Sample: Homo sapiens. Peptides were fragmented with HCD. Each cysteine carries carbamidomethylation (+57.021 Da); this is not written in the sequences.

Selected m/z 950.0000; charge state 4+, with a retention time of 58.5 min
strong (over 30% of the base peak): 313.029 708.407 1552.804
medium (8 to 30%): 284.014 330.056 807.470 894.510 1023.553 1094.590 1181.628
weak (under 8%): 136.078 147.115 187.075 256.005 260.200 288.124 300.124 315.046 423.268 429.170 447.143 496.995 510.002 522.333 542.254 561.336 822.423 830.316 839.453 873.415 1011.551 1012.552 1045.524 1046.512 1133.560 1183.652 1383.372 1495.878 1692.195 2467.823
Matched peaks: 147.115 y1, 260.200 y2, 423.268 y3, 522.333 y4, 708.407 y6, 807.470 y7, 894.510 y8, 1023.553 y9, 1094.590 y10, 1181.628 y11, 839.453 y22^3, 187.075 internal GE, 288.124 internal SAE, 136.078 Imm-Y
Matches:
* RILPDGTVDGTRDRSDQHIQ[Deamidated]LQLSAESVGEVYIK 0.25
* RILPDGTVDGTRDRSDQ[Deamidated]HIQLQLSAESVGEVYIK 0.25
* RILPDGTVDGTRDRSDQHIQLQ[Deamidated]LSAESVGEVYIK 0.20
* RILPDGTVDGTRDRSDQHIQLQLSAESVGEVYIK picked at isotope +1 0.20
From protein: Fibroblast growth factor 1 (FGF1, P05230)
Taxon: Homo sapiens